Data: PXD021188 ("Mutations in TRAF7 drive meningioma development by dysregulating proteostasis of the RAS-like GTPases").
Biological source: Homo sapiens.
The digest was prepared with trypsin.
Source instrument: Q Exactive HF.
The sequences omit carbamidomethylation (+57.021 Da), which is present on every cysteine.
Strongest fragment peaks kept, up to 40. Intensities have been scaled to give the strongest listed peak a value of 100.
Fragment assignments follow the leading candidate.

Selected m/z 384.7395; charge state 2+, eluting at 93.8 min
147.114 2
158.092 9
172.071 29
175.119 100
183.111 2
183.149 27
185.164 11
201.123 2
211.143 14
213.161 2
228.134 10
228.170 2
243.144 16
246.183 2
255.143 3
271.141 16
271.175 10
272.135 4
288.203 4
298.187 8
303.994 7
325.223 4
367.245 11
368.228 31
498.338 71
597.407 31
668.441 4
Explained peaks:
y1 +R: 175.119
y2 +I: 288.203
y4 +PL: 498.338
y5 +V: 597.407
b2 +NG: 172.071
b3 +V: 271.141
y1-NH3: 158.092
y2-NH3: 271.175
a3: 243.144
int(PL-CO): 183.149
int(PL): 211.143
Best match: NGVPLIR (65%); else NGVPLLR (30%)
The I/L forms fit the peaks equally well.
Neutral mass: 767.464 Da